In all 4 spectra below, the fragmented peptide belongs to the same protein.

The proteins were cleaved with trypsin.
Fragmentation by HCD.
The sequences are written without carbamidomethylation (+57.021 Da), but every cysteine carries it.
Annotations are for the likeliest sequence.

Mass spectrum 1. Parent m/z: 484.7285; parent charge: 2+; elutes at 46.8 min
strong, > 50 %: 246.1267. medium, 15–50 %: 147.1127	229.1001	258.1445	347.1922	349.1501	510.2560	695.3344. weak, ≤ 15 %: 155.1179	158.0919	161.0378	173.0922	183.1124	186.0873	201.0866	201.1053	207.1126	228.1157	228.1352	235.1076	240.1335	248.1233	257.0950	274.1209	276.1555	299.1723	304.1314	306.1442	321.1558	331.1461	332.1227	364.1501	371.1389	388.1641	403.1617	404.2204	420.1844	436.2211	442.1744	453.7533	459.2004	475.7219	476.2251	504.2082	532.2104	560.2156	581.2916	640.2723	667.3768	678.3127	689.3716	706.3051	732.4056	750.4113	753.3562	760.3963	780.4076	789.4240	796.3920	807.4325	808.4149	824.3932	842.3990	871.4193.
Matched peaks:
a2: 246.1267
y6: 695.3344
y3: 347.1922
y4: 510.2560
int(NAY): 349.1501
y1: 147.1127
y2-H2O: 258.1445
y5: 581.2916
y2: 276.1555
y6-NH3: 678.3127
y7: 808.4149
b2: 274.1209
int(NA): 186.0873
int(NAYA): 420.1844
b3: 388.1641
int(AY): 235.1076
b3-NH3: 371.1389
int(AE): 201.0866
int(AYA): 306.1442
int(AY-CO): 207.1126
int(NA-CO): 158.0919
b4: 459.2004
int(LNA): 299.1723
int(YAE): 364.1501
b4-NH3: 442.1744
int(AE-CO): 173.0922
int(LN): 228.1352
parent-H2O^2: 475.7219
Best match: CLNAYAEK [0.99]

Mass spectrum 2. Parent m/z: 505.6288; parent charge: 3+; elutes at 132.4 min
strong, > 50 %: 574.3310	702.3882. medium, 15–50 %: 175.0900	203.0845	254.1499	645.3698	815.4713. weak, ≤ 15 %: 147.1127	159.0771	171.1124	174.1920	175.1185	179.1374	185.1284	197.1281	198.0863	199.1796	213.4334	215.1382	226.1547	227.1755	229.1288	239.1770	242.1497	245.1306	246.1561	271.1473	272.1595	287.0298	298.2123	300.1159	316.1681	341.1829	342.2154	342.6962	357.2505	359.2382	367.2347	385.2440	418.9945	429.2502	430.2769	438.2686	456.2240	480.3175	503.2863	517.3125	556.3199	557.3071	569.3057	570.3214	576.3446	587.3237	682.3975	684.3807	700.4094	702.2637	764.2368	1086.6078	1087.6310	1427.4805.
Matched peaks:
y8: 702.3882
y6: 574.3310
y9: 815.4713
b2: 203.0845
a2: 175.0900
y7: 645.3698
int(LGT-H2O): 254.1499
y5: 517.3125
b3: 316.1681
y4: 430.2769
y3: 359.2382
y1: 175.1185
b6-H2O: 569.3057
int(LL-CO): 199.1796
y8-H2O: 684.3807
int(LL): 227.1755
y2: 246.1561
int(LGT): 272.1595
int(LLGT): 385.2440
b6: 587.3237
b7-H2O: 682.3975
y2-NH3: 229.1288
int(LG): 171.1124
y8-H2O^2: 342.6962
b7: 700.4094
int(LGA): 242.1497
b4: 429.2502
y3-NH3: 342.2154
y6-H2O: 556.3199
y14^3: 438.2686
int(ML): 245.1306
y6-NH3: 557.3071
int(TL-H2O): 197.1281
int(AL): 185.1284
int(GT): 159.0771
int(TL): 215.1382
Best match: AMLLGTLLGAGSALAR [0.99]

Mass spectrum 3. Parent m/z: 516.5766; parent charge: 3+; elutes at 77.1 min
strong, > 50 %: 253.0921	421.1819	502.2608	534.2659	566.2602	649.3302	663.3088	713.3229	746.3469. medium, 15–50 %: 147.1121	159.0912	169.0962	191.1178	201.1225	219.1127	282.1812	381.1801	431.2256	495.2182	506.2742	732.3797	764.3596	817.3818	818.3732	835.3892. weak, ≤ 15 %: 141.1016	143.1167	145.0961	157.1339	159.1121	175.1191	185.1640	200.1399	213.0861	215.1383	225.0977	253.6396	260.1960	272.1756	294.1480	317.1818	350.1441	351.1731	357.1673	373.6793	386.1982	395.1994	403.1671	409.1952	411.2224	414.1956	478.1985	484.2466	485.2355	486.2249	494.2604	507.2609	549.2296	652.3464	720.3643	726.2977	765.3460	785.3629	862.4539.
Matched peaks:
y5: 566.2602
b5: 534.2659
b2: 253.0921
b7-H2O: 746.3469
b4: 421.1819
y6-CH4SO: 649.3302
b6: 663.3088
y6: 713.3229
y5-CH4SO: 502.2608
b8-H2O: 817.3818
y4: 495.2182
y1: 147.1121
y3: 381.1801
int(AF-CO): 191.1178
y4-CH4SO: 431.2256
b8: 835.3892
b7: 764.3596
int(PA): 169.0962
int(AF): 219.1127
a5: 506.2742
int(PAI): 282.1812
a2: 225.0977
y7-CH4SO: 720.3643
y4-NH3: 478.1985
int(PAIE): 411.2224
y2: 294.1480
y6^2: 357.1673
y3-CH4SO: 317.1818
b3: 350.1441
int(PA-CO): 141.1016
b7-H2O^2: 373.6793
y5-NH3: 549.2296
b8-H2O^2: 409.1952
b4-H2O: 403.1671
Best match: DHPAIETAFANSM(+15.99)K [0.99]

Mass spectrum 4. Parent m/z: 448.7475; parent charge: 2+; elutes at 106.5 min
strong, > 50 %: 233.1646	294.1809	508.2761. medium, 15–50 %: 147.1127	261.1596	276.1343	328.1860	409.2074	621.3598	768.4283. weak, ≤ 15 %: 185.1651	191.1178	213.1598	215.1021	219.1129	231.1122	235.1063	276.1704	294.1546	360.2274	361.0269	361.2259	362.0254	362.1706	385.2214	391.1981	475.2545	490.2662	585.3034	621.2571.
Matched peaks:
y2: 294.1809
y4: 508.2761
int(FI-CO): 233.1646
y5: 621.3598
y3: 409.2074
b3: 276.1343
y6: 768.4283
y1: 147.1127
int(FI): 261.1596
int(IVD): 328.1860
y2-H2O: 276.1704
int(FIVD): 475.2545
int(AF-CO): 191.1178
int(IV): 213.1598
int(IV-CO): 185.1651
int(VD): 215.1021
y4-H2O: 490.2662
int(VDF): 362.1706
y3-H2O: 391.1981
int(AF): 219.1129
b6-H2O: 585.3034
int(FIV): 360.2274
Best match: GAFIVDFK [0.99]

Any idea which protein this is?
Large ribosomal subunit protein uL10 (rplJ, Q6MJ05, Bdellovibrio bacteriovorus).

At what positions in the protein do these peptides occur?
GAFIVDFK (29-36), DHPAIETAFANSMK (71-84), AMLLGTLLGAGSALAR (144-159), CLNAYAEK (160-167).

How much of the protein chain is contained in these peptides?
Out of 182 residues, 46; that is 25%.